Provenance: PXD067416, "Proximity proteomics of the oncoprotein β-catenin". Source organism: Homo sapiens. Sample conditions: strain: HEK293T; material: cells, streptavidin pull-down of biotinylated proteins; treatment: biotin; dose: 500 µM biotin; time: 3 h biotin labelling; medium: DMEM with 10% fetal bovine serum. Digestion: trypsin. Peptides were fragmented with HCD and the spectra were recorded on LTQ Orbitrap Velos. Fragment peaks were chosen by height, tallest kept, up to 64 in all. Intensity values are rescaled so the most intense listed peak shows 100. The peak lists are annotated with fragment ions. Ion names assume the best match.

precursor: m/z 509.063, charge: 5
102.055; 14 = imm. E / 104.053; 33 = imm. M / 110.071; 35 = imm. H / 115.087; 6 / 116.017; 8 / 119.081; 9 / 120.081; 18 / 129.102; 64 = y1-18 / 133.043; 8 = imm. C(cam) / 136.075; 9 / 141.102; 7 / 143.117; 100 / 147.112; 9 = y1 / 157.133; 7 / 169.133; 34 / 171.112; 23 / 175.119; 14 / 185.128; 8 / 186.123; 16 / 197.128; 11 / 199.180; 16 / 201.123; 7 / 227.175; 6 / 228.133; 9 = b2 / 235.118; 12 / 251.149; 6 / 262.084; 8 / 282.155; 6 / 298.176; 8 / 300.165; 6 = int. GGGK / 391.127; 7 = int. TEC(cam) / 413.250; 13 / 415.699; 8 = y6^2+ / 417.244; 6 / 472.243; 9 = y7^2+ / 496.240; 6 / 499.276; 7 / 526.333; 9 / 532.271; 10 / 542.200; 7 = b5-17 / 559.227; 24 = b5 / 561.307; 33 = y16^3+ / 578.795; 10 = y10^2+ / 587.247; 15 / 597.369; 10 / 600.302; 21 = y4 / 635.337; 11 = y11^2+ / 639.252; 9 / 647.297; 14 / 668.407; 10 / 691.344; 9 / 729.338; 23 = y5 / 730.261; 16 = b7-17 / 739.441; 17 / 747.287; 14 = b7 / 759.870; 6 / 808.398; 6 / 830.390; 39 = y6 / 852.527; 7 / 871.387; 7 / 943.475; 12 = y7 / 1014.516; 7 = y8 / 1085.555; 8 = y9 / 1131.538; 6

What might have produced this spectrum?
{"LNNC(cam)GMGIGGGKILAAALTEC(cam)HRK": 0.99}

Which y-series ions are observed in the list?
y1, y4, y5, y6, y7, y8, y9, y10, y11 and y16.